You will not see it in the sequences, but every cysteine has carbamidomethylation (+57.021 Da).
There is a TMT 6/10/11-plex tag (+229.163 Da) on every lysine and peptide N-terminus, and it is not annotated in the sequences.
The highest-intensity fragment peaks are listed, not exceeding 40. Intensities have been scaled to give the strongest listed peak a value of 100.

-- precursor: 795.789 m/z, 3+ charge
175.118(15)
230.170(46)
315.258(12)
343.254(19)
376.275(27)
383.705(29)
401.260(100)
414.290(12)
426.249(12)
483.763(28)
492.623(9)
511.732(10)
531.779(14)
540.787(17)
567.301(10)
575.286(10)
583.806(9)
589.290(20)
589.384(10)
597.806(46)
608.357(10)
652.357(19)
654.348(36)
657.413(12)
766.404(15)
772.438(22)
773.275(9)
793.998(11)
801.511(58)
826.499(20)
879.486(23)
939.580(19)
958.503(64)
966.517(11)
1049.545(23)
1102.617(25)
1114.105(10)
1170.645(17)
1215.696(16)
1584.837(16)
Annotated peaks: 175.118 is y1, 801.511 is y5, 401.260 is y5(2+), 1102.617 is y7, 1215.696 is y8, 608.357 is y8(2+), 343.254 is b1, 414.290 is b2, 657.413 is b5, 772.438 is b6, 958.503 is b8, 1170.645 is b10, 1584.837 is b13, 315.258 is a1, 230.170 is whole tag
ID: IAVGSDADIVIWDPKATR - 0.99
Modifications: only the fixed ones | Chemical formula: C102[13C]8H179N25[15N]2O31 | Monoisotopic mass: 2384.3469 Da | Share of listed intensity explained: 50% | Protein's organism: Felis catus | Stretches of unproven order: V3-S5, A7-D8, I9-V10, W12-D13, P14-T17

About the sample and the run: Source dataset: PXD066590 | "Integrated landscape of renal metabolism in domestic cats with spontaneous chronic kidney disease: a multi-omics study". The biological material was derived from Felis catus. Digested with trypsin. Instrument for these spectra: Orbitrap Fusion Lumos.